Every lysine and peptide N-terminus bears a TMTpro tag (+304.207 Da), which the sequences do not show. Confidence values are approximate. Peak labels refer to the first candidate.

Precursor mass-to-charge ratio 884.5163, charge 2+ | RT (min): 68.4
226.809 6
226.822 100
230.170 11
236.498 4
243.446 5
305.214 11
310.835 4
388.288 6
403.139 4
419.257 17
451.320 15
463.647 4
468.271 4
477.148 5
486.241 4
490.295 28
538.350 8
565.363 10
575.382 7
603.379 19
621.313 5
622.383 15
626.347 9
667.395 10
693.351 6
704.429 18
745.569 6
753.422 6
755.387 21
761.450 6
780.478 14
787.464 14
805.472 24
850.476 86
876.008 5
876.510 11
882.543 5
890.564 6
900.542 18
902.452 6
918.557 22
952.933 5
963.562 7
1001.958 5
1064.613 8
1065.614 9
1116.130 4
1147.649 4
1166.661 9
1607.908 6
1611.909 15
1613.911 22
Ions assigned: y1+ +K 451.320, y3+ +GG 565.363, y4+ +G 622.383, y5+ +M 753.422, y6+ +P 850.476, y7+ +L 963.562, y8+ +T 1064.613, b1+ +N 419.257, b2+ +A 490.295, b3+ +L 603.379, b4+ +T 704.429, b5+ +T 805.472, b6+ +L 918.557, y9-H2O+ 1147.649, b5-H2O+ 787.464, b6-H2O+ 900.542, a3+ 575.382, a6+ 890.564, p-NH3++ 876.008, intact tag 305.214, y8+ isotope 1065.614
Rank 1: NALTTLPMGGGK [99%]
Mods: only the fixed ones | Chemical formula: C65[13C]14H136N16[15N]4O22S | Share of listed intensity explained: 51% | Cleavages seen: 10 of 11 | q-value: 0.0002 | Measured neutral mass: 1767.018 Da

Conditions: Proteins were proteolysed with trypsin. Tandem mass spectra were obtained on Orbitrap Fusion Lumos.